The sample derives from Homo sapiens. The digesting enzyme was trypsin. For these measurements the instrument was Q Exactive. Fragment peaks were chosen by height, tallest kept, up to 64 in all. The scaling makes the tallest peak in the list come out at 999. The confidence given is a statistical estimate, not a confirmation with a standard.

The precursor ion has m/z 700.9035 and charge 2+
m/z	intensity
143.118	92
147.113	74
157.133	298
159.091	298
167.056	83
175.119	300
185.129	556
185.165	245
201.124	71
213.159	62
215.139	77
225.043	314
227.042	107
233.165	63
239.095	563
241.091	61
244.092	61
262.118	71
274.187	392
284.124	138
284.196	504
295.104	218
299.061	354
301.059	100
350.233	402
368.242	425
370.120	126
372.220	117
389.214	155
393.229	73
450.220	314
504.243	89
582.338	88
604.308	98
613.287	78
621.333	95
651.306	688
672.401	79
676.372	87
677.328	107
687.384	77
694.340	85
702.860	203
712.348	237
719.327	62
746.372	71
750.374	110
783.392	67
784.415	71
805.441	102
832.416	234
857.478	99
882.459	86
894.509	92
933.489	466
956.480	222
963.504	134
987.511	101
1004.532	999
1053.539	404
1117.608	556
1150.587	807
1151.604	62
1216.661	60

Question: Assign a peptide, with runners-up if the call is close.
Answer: ALVIAQELLSSEK (99%)

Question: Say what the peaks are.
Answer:
y9 1004.532
y10 1117.608
b2 185.129
b3 284.196
y8 933.489
y4 450.220
a2 157.133
y1 147.113

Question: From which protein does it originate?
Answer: FYVE, RhoGEF and PH domain-containing protein 5 (FGD5, Q6ZNL6), residues 893 to 905.

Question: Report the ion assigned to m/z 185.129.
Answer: m/z 185.129: b2, the first 2 residues (AL), charge 1+.

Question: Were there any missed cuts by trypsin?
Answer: No missed sites.

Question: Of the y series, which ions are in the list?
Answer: y1, y4, y8, y9 and y10.